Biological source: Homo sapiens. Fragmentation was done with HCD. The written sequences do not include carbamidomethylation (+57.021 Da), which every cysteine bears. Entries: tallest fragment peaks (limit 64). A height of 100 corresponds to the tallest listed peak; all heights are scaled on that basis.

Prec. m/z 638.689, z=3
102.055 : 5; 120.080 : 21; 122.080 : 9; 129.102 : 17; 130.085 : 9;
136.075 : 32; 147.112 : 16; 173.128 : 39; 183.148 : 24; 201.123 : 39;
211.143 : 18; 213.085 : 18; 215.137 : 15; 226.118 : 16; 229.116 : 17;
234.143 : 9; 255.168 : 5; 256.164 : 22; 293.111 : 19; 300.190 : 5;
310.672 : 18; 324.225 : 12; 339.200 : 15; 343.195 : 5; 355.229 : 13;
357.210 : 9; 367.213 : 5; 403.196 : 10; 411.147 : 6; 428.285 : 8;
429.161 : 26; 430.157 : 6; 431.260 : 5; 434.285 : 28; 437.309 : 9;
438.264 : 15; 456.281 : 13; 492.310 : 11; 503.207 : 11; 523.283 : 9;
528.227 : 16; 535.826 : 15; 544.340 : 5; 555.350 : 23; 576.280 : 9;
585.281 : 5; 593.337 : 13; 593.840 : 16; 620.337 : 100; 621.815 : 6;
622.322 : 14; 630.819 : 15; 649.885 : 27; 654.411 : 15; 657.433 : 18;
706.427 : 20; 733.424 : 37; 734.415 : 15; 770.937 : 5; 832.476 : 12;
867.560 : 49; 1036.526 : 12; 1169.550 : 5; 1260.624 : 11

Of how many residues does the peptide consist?
It contains 19 residues.

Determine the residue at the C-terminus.
It is lysine (K).

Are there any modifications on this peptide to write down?
No modifications to list.

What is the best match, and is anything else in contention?
SLVGVVVPDTDVLPSFAAK
Match probability: 0.99

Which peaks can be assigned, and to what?
- y1, 147.112
- y5, 523.283
- y6, 620.337
- y6^2, 310.672
- y7, 733.424
- y7^2, 367.213
- y8, 832.476
- y12, 1260.624
- y12^2, 630.819
- b2, 201.123
- b3, 300.190
- b4, 357.210
- b5, 456.281
- b6, 555.350
- b7, 654.411
- y1-H2O, 129.102
- y1-NH3, 130.085
- y12-H2O^2, 621.815
- y12-NH3^2, 622.322
- b4-H2O, 339.200
- b5-H2O, 438.264
- a2, 173.128
- a5, 428.285
- int(LP-CO), 183.148
- int(LP), 211.143
- int(PD), 213.085
- int(VGV), 256.164
- int(VGVV), 355.229
- int(PSFA), 403.196
- int(PDTD), 429.161
- int(PDTDV), 528.227
- imm. F, 120.080